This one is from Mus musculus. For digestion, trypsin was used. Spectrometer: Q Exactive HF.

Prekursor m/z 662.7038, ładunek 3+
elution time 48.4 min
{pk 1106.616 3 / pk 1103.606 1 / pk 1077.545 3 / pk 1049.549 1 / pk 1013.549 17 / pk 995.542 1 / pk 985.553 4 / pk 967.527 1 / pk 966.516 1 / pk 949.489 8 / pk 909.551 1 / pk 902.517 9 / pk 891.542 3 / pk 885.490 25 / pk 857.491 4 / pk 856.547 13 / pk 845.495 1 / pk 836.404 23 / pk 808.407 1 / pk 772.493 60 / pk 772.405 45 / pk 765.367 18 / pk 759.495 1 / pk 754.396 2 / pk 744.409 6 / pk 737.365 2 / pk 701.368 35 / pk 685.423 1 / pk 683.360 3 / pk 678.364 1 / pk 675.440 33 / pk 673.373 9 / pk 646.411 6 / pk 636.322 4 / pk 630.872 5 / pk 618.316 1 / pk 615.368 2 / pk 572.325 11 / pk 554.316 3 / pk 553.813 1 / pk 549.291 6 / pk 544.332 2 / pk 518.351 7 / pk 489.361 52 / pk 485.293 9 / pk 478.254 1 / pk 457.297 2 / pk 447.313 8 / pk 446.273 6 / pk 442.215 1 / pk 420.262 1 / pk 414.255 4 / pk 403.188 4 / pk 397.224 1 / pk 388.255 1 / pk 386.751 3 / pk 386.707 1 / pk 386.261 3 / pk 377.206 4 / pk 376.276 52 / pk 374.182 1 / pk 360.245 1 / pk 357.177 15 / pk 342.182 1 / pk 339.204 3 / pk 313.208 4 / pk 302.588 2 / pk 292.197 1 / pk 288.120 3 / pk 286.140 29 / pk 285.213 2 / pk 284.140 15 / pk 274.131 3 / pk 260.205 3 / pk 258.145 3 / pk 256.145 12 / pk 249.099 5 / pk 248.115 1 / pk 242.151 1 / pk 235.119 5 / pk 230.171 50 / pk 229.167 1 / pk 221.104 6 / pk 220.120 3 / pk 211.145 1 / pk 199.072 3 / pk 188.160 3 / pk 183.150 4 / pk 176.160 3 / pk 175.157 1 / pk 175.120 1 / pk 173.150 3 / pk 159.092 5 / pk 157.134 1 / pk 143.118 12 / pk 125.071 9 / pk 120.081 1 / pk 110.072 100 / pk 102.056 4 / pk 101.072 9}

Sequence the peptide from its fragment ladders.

At charge 3+, a precursor m/z of 662.7038 gives a neutral mass of 1985.090 Da.

y ladder (C-terminus first), start = water + proton (19.018):
y1 376.276: +357.258 = K(+229.16)
y2 489.361: +113.085 = L/I
y3 675.440: +186.079 = W
y4 772.493: +97.053 = P
y5 909.551: +137.058 = H
Remainder from the last y ion to MH+: 1076.55 = a gap that this step does not resolve

In the b series, reading runs from the N-terminus and begins at a proton (1.007):
b1 377.206: +376.199 = M(+15.99) with the terminal +229.16
b2 478.254: +101.048 = T
b3 549.291: +71.037 = A
b4 636.322: +87.031 = S
b5 765.367: +129.045 = E
b6 836.404: +71.037 = A
b7 949.489: +113.085 = L/I
b8 1077.545: +128.056 = Q

Answer: the peptide is [TMT6plex]-M[Oxidation]TASEALQHPWLK[TMT6plex], with calculated mass 1985.081 Da. The steps do not tell L from I, so the letters chosen there are not shown by the ladders.

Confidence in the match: 99%
Fragment matches:
ion	m/z
Q immonium	101.072
E immonium	102.056
H immonium	110.072
W immonium	159.092
tag ion	230.171
int(HP)	235.119
int(LQ)	242.151
int(PW-CO)	256.145
int(PW)	284.140
int(ASE)	288.120
y1	376.276
b1	377.206
y4++	386.751
int(PWL)	397.224
b2-CH4SO	414.255
b2	478.254
b3-CH4SO	485.293
y2	489.361
b3	549.291
b4-CH4SO	572.325
b4-H2O	618.316
b4	636.322
y3	675.440
b5-CH4SO	701.368
b5	765.367
b6-CH4SO	772.405
y4	772.493
a6	808.407
b6	836.404
b7-CH4SO	885.490
y5	909.551
b7	949.489
b8-CH4SO	1013.549
a8	1049.549
b8	1077.545